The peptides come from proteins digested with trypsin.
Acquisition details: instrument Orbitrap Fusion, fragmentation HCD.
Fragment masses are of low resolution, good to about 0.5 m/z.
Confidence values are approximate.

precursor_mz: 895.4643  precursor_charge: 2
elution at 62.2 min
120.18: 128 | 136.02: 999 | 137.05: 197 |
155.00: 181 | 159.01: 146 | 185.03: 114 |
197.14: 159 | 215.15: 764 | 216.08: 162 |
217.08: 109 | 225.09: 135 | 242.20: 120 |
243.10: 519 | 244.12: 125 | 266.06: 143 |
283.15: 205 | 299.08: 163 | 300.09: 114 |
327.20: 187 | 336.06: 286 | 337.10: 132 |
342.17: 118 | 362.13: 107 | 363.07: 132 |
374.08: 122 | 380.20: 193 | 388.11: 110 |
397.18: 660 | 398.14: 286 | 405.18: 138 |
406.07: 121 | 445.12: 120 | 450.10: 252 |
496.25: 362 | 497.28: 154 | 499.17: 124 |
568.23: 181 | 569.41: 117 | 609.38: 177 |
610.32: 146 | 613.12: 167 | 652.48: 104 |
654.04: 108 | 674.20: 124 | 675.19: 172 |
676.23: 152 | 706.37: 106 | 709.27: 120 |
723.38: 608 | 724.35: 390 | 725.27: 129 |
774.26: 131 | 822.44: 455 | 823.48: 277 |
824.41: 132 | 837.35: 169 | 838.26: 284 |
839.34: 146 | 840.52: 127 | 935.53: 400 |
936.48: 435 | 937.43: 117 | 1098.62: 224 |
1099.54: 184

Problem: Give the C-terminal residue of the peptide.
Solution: K, that is, lysine.

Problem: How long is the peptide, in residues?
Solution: 15 amino acid residues.

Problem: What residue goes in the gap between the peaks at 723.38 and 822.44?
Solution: Gap 99.06: valine (V), residue mass 99.07.

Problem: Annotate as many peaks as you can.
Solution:
155.00  y1
283.15  y2
397.18  y3
496.25  y4
609.38  y5
723.38  y6
822.44  y7
935.53  y8
1098.62  y9
243.10  b2
380.20  y3-17
706.37  y6-17
225.09  b2-18
388.11  b3-18
445.12  b4-18
674.20  b6-18
675.19  b6-17
837.35  b7-18
838.26  b7-17
215.15  a2
136.02  imm. Y
497.28  y4+i
823.48  y7+i
839.34  b7-17+i
1099.54  y9+i

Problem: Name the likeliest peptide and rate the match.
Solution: ELYGDNYLVNLVNQK(+8.01), probability 0.99